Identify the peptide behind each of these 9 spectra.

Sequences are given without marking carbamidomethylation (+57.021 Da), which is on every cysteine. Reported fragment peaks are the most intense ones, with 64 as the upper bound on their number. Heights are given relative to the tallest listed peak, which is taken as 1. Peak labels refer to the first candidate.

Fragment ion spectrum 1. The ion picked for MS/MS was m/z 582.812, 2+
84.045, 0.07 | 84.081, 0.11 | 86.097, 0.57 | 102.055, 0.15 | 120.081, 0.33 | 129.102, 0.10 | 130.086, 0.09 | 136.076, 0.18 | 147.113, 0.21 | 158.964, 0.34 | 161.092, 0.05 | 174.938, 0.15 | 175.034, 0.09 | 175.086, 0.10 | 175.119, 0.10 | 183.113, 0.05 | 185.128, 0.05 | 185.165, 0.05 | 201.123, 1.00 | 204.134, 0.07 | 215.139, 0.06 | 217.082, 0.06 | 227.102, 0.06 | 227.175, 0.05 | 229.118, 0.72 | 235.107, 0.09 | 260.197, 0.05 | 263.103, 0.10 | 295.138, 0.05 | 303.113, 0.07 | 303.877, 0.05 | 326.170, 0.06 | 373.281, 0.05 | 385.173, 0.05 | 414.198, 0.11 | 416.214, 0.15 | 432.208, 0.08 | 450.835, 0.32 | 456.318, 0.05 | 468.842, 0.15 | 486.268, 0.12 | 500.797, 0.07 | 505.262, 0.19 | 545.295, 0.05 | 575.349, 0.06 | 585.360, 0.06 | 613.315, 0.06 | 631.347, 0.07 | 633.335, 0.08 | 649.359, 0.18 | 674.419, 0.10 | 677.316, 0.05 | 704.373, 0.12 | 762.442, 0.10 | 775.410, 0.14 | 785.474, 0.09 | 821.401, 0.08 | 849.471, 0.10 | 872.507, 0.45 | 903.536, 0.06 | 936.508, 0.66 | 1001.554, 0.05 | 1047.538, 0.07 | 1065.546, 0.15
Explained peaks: E-H2O immonium = 84.045 | K-NH3 immonium = 84.081 | L/I immonium = 86.097 | E immonium = 102.055 | y1-H2O = 129.102 | y1-NH3 = 130.086 | y1 = 147.113 | a2 = 201.123 | ES internal = 217.082 | LL internal = 227.175 | b2 = 229.118 | y2 = 260.197 | y3 = 373.281 | b4-H2O = 385.173 | y4-CH4SO = 456.318 | y5-CH4SO = 585.360 | y5-H2O = 631.347 | y5 = 649.359 | y6 = 762.442 | y7-CH4SO = 785.474 | y7 = 849.471 | y8-CH4SO = 872.507 | y8 = 936.508 | y9-CH4SO = 1001.554 | y9-H2O = 1047.538 | y9 = 1065.546
Potential peptides:
1) VESSIEM[Oxidation]LLK (99%)
Cleavages seen: 8 of 9
Protein match: Protein translocase subunit SecY (secY, A0A2K5AP63)
Protein positions: 399-408

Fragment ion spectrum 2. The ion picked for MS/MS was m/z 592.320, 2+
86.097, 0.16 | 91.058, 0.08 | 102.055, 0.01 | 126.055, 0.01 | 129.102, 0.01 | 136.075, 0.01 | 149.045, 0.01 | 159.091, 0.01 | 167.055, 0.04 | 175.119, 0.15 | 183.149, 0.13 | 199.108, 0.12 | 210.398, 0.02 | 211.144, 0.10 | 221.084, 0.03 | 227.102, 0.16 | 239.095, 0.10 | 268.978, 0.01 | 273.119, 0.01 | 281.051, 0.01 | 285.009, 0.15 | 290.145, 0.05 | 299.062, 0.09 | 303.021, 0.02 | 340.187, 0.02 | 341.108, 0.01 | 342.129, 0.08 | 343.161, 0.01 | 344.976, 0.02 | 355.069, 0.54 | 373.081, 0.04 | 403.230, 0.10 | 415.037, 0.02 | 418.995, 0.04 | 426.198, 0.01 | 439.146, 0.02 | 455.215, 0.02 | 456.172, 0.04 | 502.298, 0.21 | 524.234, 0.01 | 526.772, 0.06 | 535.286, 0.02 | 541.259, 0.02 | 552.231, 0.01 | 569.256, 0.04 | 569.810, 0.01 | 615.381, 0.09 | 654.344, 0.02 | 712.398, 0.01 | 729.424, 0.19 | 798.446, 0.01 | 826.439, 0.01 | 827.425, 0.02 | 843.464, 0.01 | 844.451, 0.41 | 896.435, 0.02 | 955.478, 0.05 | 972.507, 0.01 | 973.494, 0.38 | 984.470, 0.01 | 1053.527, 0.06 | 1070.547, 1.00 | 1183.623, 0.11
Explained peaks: L/I immonium = 86.097 | y1 = 175.119 | y3 = 403.230 | y9-H2O++ = 526.772 | b8 = 896.435 | y9-NH3 = 1053.527 | y9 = 1070.547 | p = 1183.623
Potential peptides:
1) LINIPDDDLR (90%)
Cleavages seen: 4 of 9
Protein match: Multifunctional fusion protein (rpoA, A0A2K5ASN3)
Protein positions: 191-200

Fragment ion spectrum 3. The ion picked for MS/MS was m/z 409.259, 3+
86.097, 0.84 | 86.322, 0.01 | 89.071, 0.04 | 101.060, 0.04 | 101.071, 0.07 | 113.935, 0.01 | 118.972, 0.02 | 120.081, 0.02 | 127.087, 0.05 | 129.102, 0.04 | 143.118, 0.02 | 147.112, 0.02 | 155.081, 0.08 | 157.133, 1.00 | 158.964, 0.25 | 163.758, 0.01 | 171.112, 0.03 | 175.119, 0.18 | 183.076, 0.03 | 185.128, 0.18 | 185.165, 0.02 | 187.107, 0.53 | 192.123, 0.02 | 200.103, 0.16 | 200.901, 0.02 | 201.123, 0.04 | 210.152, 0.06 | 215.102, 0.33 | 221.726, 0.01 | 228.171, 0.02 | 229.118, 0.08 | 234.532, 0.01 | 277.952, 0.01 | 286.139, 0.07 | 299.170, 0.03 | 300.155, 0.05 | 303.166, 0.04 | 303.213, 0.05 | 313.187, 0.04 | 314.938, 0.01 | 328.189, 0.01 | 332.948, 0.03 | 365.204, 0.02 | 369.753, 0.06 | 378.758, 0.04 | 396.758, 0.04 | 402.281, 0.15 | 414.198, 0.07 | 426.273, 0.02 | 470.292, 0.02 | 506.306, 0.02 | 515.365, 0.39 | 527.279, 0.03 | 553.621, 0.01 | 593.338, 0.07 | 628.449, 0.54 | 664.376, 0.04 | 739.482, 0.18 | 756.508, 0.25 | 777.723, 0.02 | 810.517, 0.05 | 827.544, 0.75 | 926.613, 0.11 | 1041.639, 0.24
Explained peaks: L/I immonium = 86.097 | Q immonium = 101.071 | VA-CO internal = 143.118 | a2 = 157.133 | VA internal = 171.112 | y1 = 175.119 | b2 = 185.128 | DV-CO internal = 187.107 | AQ internal = 200.103 | ID-CO internal = 201.123 | DV internal = 215.102 | VK internal = 228.171 | ID internal = 229.118 | DVA internal = 286.139 | VAQ internal = 299.170 | b3 = 300.155 | y2 = 303.213 | AQI internal = 313.187 | IDV internal = 328.189 | y6++ = 378.758 | y3 = 402.281 | DVAQ internal = 414.198 | AQII internal = 426.273 | y4 = 515.365 | y5 = 628.449 | y6-NH3 = 739.482 | y6 = 756.508 | y7-NH3 = 810.517 | y7 = 827.544 | y8 = 926.613 | y9 = 1041.639
Potential peptides:
1) AIDVAQIIVKR (99%)
Cleavages seen: 9 of 10
Protein match: DNA/RNA-binding protein Alba (albA, A0A2K5ART5)
Protein positions: 53-63

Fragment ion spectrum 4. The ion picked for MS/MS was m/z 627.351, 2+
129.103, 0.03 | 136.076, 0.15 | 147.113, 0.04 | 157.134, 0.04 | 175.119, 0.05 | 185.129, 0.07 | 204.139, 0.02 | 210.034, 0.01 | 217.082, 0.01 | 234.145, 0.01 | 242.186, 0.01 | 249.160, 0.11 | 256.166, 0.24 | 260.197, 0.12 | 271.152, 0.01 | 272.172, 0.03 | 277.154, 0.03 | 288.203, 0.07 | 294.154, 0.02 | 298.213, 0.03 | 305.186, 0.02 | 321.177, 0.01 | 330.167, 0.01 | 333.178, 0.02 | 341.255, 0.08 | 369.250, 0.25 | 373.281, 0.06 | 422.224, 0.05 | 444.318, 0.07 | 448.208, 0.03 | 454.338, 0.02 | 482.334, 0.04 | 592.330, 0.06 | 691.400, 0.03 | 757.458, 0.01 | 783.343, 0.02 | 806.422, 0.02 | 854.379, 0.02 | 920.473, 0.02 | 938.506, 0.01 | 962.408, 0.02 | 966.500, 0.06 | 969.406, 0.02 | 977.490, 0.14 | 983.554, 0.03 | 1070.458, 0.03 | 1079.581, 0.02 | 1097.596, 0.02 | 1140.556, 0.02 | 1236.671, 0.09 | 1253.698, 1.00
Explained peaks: y1 = 175.119 | b2 = 271.152 | y2 = 288.203 | y6 = 757.458 | a8 = 938.506 | b8 = 966.500 | y8 = 983.554 | b9 = 1079.581 | y9 = 1097.596 | p = 1253.698
Potential peptides:
1) RNPELINELR (90%)
Cleavages seen: 5 of 9
Protein match: Uncharacterized protein (NCAV_1485, A0A2K5ASN8)
Protein positions: 101-110

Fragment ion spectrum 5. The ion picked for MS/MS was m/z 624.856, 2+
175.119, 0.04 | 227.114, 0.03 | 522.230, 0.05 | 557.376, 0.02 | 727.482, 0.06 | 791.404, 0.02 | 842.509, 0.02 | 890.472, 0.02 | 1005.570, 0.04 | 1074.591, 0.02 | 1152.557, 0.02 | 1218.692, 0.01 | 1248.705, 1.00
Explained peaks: y1 = 175.119 | b2-NH3 = 227.114 | b4 = 522.230 | y5 = 557.376 | y7 = 727.482 | b7 = 791.404 | y8 = 842.509 | b8 = 890.472 | y9 = 1005.570 | b10 = 1074.591 | p = 1248.705
Potential peptides:
1) SRYDGIVVLAR (99%)
Cleavages seen: 7 of 10
Protein match: ABC efflux transporter, FtsX-domain permease protein (NCAV_1625, A0A2K5AT08)
Protein positions: 229-239

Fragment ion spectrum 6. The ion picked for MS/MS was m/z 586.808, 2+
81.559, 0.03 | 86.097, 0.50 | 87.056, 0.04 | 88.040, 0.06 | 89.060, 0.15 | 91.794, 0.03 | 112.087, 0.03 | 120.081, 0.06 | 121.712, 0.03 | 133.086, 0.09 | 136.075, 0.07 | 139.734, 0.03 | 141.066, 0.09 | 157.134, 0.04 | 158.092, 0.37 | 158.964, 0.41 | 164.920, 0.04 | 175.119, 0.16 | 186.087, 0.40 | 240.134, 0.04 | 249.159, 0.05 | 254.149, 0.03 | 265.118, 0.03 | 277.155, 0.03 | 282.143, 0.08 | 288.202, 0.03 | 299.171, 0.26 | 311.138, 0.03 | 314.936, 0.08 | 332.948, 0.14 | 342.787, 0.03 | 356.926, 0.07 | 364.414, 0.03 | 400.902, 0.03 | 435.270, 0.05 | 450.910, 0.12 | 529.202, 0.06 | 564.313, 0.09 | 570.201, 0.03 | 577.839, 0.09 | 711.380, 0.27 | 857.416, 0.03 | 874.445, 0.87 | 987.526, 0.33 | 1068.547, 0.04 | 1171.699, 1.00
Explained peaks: L/I immonium = 86.097 | a1 = 87.056 | R-NH3 immonium = 112.087 | F immonium = 120.081 | Y immonium = 136.075 | a2 = 158.092 | y1 = 175.119 | b2 = 186.087 | IY-CO internal = 249.159 | IY internal = 277.155 | b3-NH3 = 282.143 | y2 = 288.202 | b3 = 299.171 | YF internal = 311.138 | y3 = 435.270 | y4 = 564.313 | y5 = 711.380 | y6-NH3 = 857.416 | y6 = 874.445 | y7 = 987.526
Potential peptides:
1) NAIYFEFIR (99%)
Cleavages seen: 7 of 8
Protein match: Uncharacterized protein (NCAV_1579, A0A2K5AT13)
Protein positions: 52-60

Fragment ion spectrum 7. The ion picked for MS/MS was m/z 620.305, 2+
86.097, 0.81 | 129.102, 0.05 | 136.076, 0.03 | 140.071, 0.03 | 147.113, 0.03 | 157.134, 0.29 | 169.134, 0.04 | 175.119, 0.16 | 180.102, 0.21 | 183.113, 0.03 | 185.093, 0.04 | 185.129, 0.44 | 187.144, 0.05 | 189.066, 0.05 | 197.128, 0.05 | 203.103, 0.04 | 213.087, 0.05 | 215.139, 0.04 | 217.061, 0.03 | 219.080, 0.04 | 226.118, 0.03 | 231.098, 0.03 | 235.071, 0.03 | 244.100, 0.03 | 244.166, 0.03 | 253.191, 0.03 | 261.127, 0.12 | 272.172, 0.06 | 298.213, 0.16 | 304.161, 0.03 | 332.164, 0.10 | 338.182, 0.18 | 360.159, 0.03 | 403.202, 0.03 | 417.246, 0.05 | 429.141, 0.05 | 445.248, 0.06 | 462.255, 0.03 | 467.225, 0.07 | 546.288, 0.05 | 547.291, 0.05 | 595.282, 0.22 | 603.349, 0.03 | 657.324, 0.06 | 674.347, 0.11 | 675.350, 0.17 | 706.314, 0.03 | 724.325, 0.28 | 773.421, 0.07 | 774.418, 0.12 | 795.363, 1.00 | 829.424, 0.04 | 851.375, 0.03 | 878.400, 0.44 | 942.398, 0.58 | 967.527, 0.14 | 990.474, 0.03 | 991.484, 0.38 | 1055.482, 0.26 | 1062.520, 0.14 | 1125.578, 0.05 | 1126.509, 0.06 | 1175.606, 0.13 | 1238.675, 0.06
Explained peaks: L/I immonium = 86.097 | Y immonium = 136.076 | a2 = 157.134 | y1 = 175.119 | b2 = 185.129 | M[Oxidation]A internal = 219.080 | LM[Oxidation] internal = 261.127 | b3 = 298.213 | ALM[Oxidation] internal = 332.164 | y2 = 338.182 | ALM[Oxidation]A internal = 403.202 | b4 = 445.248 | y3 = 467.225 | y4 = 595.282 | y5-H2O = 706.314 | y5 = 724.325 | y6 = 795.363 | y7-CH4SO = 878.400 | y7 = 942.398 | y8-CH4SO = 991.484 | y8 = 1055.482 | y9-CH4SO = 1062.520 | y9 = 1126.509
Potential peptides:
1) LALM[Oxidation]AEQEYR (99%)
Cleavages seen: 9 of 9
Protein match: Vacuolar iron transporter family protein (NCAV_0720, A0A2K5AQH0)
Protein positions: 46-55

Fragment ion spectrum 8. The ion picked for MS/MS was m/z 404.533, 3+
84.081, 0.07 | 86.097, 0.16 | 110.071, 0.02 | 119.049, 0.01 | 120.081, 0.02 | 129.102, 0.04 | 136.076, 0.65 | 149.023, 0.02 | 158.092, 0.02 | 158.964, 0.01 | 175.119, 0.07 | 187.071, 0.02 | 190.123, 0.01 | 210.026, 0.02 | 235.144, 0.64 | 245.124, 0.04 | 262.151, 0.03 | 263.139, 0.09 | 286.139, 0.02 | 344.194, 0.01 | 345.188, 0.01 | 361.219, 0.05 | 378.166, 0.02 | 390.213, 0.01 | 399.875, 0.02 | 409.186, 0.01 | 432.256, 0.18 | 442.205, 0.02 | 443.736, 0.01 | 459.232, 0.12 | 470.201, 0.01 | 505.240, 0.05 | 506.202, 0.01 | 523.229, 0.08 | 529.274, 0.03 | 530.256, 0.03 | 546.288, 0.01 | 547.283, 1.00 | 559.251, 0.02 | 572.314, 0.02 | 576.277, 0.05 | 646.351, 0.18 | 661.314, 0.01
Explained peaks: K-NH3 immonium = 84.081 | L/I immonium = 86.097 | F immonium = 120.081 | y1-NH3 = 158.092 | y1 = 175.119 | y2-NH3 = 245.124 | y2 = 262.151 | b6++ = 345.188 | b3 = 390.213 | y3 = 409.186 | y4-CH4SO = 459.232 | b4 = 505.240 | y4-NH3 = 506.202 | y4 = 523.229 | b5-NH3 = 559.251 | y5-CH4SO = 572.314 | b5 = 576.277
Potential peptides:
1) KFNDAINM[Oxidation]SR (90%)
Cleavages seen: 7 of 9
Protein match: Putative adhesin (NCAV_1344, A0A2K5AS86)
Protein positions: 416-425

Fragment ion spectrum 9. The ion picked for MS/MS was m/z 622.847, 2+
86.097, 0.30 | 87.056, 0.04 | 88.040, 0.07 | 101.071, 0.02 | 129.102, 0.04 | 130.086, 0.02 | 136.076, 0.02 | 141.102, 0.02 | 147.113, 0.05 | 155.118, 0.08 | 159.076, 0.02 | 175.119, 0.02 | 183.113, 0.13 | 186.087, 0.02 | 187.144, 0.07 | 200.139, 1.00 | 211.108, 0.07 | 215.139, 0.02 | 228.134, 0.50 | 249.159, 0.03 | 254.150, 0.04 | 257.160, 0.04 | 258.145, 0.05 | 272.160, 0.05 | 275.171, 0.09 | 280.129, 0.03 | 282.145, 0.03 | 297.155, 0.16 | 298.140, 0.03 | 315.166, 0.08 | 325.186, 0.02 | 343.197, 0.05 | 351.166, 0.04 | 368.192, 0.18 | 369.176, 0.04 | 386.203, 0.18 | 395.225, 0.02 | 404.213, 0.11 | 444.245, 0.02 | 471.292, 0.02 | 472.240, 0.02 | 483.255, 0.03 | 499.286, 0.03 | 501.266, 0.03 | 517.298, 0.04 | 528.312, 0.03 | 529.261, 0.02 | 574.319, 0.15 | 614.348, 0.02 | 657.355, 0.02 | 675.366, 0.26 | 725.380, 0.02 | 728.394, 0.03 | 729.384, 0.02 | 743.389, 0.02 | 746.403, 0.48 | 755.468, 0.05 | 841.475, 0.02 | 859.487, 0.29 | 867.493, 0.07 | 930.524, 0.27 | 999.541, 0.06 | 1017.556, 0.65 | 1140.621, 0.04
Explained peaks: L/I immonium = 86.097 | a1 = 87.056 | Q immonium = 101.071 | y1-H2O = 129.102 | y1-NH3 = 130.086 | y1 = 147.113 | SA internal = 159.076 | a2 = 200.139 | b2-NH3 = 211.108 | b2 = 228.134 | LSA-H2O internal = 254.150 | y2-H2O = 257.160 | y2-NH3 = 258.145 | LSA internal = 272.160 | y2 = 275.171 | b3-H2O = 297.155 | b3-NH3 = 298.140 | b3 = 315.166 | SAIA internal = 343.197 | b4-H2O = 368.192 | b4-NH3 = 369.176 | b4 = 386.203 | y3 = 404.213 | a5 = 471.292 | b5 = 499.286 | y4 = 517.298 | y5 = 574.319 | y6-H2O = 657.355 | y6 = 675.366 | b8 = 728.394 | y7-NH3 = 729.384 | y7 = 746.403 | b9 = 841.475 | y8 = 859.487 | y9 = 930.524 | y10-H2O = 999.541 | y10 = 1017.556
Potential peptides:
1) NLSAIATGIEQK (99%)
Cleavages seen: 10 of 11
Protein match: Archaeal/vacuolar-type H+-ATPase subunit C (NCAV_0071, A0A2K5ANQ3)
Protein positions: 347-358

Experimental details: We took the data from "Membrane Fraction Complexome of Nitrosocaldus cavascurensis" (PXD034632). Derived from Candidatus Nitrosocaldus cavascurensis. The study investigates the subunit composition of the archaeal ammonia monooxygenase (AMO) complex using blue-native PAGE complexome profiling of membrane protein complexes. This dataset covers the thermophilic ammonia-oxidizing archaeon Nitrosocaldus cavascurensis, grown as a bioreactor batch culture; selected gel bands from one membrane preparation were analysed by mass spectrometry. The proteins were cleaved with trypsin. Data acquired on Q Exactive HF. Charge deconvolution was applied to those fragments whose charge was readable.